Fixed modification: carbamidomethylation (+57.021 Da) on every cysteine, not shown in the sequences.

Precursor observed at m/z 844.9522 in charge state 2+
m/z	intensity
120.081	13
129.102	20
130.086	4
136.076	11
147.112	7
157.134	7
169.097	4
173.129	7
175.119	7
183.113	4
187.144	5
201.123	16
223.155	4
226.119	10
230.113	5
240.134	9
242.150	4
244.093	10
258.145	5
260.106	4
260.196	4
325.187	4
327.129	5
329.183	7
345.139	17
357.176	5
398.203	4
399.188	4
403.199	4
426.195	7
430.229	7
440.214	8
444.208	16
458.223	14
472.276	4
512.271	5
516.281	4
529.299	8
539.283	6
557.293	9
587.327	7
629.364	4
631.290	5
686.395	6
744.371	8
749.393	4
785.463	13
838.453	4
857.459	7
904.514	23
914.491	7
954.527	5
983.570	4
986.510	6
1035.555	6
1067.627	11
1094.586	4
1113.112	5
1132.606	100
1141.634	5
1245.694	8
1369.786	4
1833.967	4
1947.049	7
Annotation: 129.10 = y1-H2O, 130.09 = y1-NH3, 136.08 = imm. Y, 147.11 = y1, 173.13 = a2, 183.11 = b2-H2O, 201.12 = b2, 230.11 = TGA internal, 240.13 = b3-H2O, 244.09 = GAD internal, 258.15 = b3, 329.18 = b4, 345.14 = TGAD internal, 357.18 = GADI internal, 403.20 = PYAA internal, 426.20 = b5-H2O, 444.21 = b5, 516.28 = PYAAL internal, 529.30 = a6, 539.28 = b6-H2O, 557.29 = b6, 629.36 = PYAALL internal, 631.29 = PMPYAA internal, 904.51 = y8, 1035.56 = y9, 1132.61 = y10, 1245.69 = y11
Assignment: VTGADIPMPYAALLEK
Confidence: 98%
Modifications: none; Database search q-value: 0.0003; Protein: Pyruvate dehydrogenase E1 component subunit beta (NEMVEDRAFT_v1g236978, A7S6S9); Position in protein: 329-344; Species: Nematostella vectensis

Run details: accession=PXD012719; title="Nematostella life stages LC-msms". organism=Nematostella vectensis. Proteins were proteolysed with trypsin. Recorded on Q Exactive. Peaks come from MaxQuant's processed lists, in which most multiply charged fragments are given as 1+.